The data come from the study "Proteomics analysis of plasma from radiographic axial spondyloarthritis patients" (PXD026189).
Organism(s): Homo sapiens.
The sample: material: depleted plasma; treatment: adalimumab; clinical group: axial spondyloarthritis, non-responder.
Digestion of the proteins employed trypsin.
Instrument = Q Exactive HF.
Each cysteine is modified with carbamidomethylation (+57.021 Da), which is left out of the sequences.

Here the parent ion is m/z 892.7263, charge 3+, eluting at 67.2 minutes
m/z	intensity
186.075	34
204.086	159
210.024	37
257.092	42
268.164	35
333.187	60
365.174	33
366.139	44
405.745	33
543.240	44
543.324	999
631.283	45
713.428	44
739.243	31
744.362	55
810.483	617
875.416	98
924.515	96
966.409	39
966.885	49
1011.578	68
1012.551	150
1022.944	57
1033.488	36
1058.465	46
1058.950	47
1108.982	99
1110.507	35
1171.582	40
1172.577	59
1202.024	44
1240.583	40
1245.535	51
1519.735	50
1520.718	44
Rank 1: WSGQTAICDNGAGYCSNPGIPIGTR with an aluminium ion in place of three protons (+23.958 Da) (unlocalised), probable, 90%
Protein: Complement factor B (CFB, P00751) | Location: 151-175 | Taxon: Homo sapiens | Precursor neutral mass: 2675.157 Da
Fragment matches: 333.187 [y3] | 543.324 [y5] | 713.428 [y7] | 810.483 [y8] | 405.745 [y8²⁺] | 924.515 [y9] | 1171.582 [y11] | 1519.735 [y15] | 966.885 [y18²⁺] | 1058.950 [y20²⁺] | 1202.024 [y23²⁺] | 1245.535 [y24²⁺] | 631.283 [b6] | 744.362 [b7] | 268.164 [int. PGI]